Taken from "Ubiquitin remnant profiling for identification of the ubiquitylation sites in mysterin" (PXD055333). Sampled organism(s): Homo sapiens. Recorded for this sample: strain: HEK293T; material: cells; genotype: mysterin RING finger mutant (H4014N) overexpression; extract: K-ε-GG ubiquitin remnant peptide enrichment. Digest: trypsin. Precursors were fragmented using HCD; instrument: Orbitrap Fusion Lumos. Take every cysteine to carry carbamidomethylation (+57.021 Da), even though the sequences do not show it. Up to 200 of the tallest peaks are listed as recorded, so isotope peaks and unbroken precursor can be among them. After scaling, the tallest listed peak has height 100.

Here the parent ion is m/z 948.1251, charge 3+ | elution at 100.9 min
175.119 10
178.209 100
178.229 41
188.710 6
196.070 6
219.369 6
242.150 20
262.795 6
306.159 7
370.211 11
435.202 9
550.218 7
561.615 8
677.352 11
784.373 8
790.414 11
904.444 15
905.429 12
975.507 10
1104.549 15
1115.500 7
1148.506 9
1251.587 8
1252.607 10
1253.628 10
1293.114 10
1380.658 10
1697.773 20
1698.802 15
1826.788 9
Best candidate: LQQYEEIIQSTEEFENALK[GG]EMR
Match confidence: 0.99
PTMs: a diglycine remnant of ubiquitin on K19; Formula: C122H192N32O44S; Theoretical neutral mass: 2841.3491 Da; Error: +1.5 ppm; Bond coverage: 11 of 21; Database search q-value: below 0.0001; Taxon: Homo sapiens; Precursor neutral mass: 2841.353 Da
Peak annotations: 175.119 = y1, 306.159 = y2, 435.202 = y3, 790.414 = y5, 975.507 = y7, 1104.549 = y8, 1380.658 = y10, 1697.773 = y13, 242.150 = b2, 370.211 = b3, 904.444 = b7, 550.218 = int QYEE